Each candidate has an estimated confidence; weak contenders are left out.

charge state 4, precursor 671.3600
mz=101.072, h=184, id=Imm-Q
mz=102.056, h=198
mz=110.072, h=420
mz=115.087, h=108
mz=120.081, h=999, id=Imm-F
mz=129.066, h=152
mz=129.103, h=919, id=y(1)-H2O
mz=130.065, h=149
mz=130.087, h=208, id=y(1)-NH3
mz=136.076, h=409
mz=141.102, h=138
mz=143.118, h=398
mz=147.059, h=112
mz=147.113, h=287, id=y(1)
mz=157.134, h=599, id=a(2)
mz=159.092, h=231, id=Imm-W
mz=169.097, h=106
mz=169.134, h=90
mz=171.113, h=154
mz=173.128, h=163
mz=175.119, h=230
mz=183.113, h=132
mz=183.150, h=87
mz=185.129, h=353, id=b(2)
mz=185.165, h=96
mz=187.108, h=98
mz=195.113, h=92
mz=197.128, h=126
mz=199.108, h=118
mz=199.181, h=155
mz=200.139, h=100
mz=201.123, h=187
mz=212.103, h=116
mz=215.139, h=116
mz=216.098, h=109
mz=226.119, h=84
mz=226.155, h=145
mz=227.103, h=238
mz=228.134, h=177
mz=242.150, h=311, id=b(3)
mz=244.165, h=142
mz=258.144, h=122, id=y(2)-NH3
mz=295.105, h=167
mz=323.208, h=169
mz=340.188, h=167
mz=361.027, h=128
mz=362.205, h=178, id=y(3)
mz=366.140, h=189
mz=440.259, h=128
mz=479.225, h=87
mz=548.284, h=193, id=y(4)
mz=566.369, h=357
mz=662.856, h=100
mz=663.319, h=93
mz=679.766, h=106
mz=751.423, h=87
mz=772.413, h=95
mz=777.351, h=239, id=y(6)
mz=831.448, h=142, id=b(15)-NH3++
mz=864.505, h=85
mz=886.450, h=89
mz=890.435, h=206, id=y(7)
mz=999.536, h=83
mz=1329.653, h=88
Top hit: LAGIINFQRPKDPNNLLNDWSQK picked at isotope +1
ID confidence: moderate, 80%
Close rivals: LAGIINFQRPKDPN(+0.98)NLLNDWSQK - very weak, 5%
Species: Homo sapiens
Precursor neutral mass: 2681.411 Da (M+1 peak)

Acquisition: The sample material stems from Homo sapiens. The sample: material: peripheral blood mononuclear cells; treatment: inflammatory stimulation; extract: cytoplasmic protein fraction; method: Q Exactive, shotgun LC-MS/MS. Cleavage enzyme: trypsin. Fragmentation = HCD.